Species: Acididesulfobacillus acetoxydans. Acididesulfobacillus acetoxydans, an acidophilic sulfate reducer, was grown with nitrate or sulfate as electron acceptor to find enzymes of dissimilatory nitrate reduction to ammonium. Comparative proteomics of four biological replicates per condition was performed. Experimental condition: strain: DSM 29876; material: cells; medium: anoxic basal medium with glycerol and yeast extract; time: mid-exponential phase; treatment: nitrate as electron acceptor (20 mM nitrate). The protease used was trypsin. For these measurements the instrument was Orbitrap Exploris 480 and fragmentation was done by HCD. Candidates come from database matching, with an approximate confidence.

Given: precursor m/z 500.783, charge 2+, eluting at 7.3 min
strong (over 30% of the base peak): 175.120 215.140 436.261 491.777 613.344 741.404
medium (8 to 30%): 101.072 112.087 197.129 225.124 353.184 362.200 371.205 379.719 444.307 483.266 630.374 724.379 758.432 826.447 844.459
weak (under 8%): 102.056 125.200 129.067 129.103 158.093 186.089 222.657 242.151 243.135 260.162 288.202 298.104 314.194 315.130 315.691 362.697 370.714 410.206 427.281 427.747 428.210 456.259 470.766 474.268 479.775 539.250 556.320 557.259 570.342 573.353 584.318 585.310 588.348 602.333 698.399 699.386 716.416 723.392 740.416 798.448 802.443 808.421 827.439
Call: EIQGELRR - 0.99
PTMs: none
Chemical formula: C41H73N15O14
Backbone bonds with an ion: 6 of 7
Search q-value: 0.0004
From protein: Uroporphyrinogen decarboxylase (URO-D) (DEACI_2562, A0A8S0X5Z3)
Peak assignments: {"immonium Q": 101.072, "a1+": 102.056, "immonium R-NH3": 112.087, "y1-NH3+": 158.093, "y1+": 175.120, "internal QG": 186.089, "a2+": 215.140, "b2-H2O+": 225.124, "internal IQ": 242.151, "b2+": 243.135, "y2-NH3+": 314.194, "internal QGE": 315.130, "y5++": 315.691, "b3-H2O+": 353.184, "y6-H2O++": 370.714, "y6-NH3++": 371.205, "y6++": 379.719, "b4-H2O+": 410.206, "y3-NH3+": 427.281, "y7-NH3++": 427.747, "y7++": 436.261, "y3+": 444.307, "internal GELR": 456.259, "precursor-H2O++": 491.777, "b5-H2O+": 539.250, "y4-NH3+": 556.320, "b5+": 557.259, "y4+": 573.353, "y5-NH3+": 613.344, "y5+": 630.374, "y6-H2O+": 740.416, "y6-NH3+": 741.404, "y6+": 758.432, "a7+": 798.448, "b7+": 826.447}